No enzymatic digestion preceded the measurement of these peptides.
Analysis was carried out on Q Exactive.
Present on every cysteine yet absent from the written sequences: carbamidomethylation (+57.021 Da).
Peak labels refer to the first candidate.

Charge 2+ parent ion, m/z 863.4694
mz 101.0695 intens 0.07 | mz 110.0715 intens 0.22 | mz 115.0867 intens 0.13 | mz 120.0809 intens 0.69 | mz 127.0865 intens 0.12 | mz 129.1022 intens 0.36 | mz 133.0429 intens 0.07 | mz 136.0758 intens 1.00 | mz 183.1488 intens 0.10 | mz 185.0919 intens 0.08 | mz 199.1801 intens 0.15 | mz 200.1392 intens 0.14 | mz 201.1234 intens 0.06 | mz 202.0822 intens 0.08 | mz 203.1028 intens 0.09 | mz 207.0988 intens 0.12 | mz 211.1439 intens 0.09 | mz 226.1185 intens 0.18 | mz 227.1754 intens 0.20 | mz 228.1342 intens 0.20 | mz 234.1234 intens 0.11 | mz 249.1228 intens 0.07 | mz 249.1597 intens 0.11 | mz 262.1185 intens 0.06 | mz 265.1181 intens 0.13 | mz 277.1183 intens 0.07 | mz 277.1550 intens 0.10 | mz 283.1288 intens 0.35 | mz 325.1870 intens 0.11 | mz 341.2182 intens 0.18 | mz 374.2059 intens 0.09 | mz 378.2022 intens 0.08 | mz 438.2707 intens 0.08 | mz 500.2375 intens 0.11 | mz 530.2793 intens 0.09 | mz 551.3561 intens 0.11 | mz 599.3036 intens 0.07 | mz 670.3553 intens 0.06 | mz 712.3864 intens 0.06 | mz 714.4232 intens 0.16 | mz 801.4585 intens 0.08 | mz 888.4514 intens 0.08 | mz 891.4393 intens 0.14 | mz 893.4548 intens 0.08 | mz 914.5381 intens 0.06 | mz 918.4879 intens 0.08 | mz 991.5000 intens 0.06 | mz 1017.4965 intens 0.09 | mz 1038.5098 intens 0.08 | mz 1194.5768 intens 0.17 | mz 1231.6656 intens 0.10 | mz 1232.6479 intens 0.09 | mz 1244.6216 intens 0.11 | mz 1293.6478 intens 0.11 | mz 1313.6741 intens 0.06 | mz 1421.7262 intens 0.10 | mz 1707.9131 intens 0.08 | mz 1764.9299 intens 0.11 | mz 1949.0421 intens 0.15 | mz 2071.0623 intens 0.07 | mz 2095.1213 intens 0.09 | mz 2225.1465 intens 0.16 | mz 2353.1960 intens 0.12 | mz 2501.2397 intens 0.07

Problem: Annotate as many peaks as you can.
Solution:
283.1288: y(2)
227.1754: b(2)
341.2182: b(3)
438.2707: b(4)
551.3561: b(5)
714.4232: b(6)
801.4585: b(7)
914.5381: b(8)
1231.6656: b(11)
265.1181: y(2)-H2O
378.2022: y(3)-H2O
199.1801: a(2)
325.1870: internal LNP
374.2059: internal PIY
136.0758: Imm-Y

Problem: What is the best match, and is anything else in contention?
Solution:
1. ILNPIYSITTDVLYT (99%)

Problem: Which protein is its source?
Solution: Heterogeneous nuclear ribonucleoprotein L (Hnrnpl, Q8R081), residues 196 to 210.

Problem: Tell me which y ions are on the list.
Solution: y2.

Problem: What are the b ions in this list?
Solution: b2, b3, b4, b5, b6, b7, b8 and b11.